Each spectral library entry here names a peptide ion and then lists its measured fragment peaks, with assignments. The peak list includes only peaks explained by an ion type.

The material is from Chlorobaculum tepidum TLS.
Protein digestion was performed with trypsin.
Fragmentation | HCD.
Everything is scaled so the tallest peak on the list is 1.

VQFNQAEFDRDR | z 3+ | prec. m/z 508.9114
200.140, 0.060 a2
211.108, 0.139 b2-NH3
223.627, 0.056 y3++
228.135, 0.223 b2
243.109, 0.046 int. NQ
262.119, 0.062 int. FN
272.136, 0.040 y2-H2O
290.146, 0.048 y2
354.676, 0.063 y5++
390.178, 0.064 int. QFN
419.197, 0.042 y6++
428.237, 0.082 y3-H2O
446.248, 0.063 y3
454.715, 0.116 y7++
461.216, 0.026 int. FNQA
518.745, 0.074 y8++
544.248, 0.059 y4-NH3
567.253, 0.057 y9-NH3++
575.766, 0.251 y9++
640.294, 0.026 y10-H2O++
640.791, 0.083 y10-NH3++
649.301, 1.000 y10++
691.317, 0.097 y5-NH3
704.325, 0.049 y11-H2O++
704.817, 0.310 y11-NH3++
713.330, 0.227 y11++
820.360, 0.092 y6-NH3
891.396, 0.106 y7-NH3
1019.452, 0.030 y8-NH3
1133.500, 0.027 y9-NH3
Estimated confidence: firm, 99%

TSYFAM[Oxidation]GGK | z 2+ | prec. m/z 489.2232
186.123, 0.165 y2-H2O
187.107, 0.102 y2-NH3
189.087, 0.383 b2
204.134, 0.117 y2
261.156, 0.364 y3
334.139, 0.169 b3-H2O
344.193, 0.336 y4-CH4SO
408.191, 0.299 y4
415.231, 0.590 y5-CH4SO
479.229, 0.696 y5
562.299, 0.807 y6-CH4SO
626.297, 1.000 y6
725.362, 0.691 y7-CH4SO
789.362, 0.694 y7
812.393, 0.231 y8-CH4SO
876.397, 0.218 y8
Estimated confidence: firm, 99%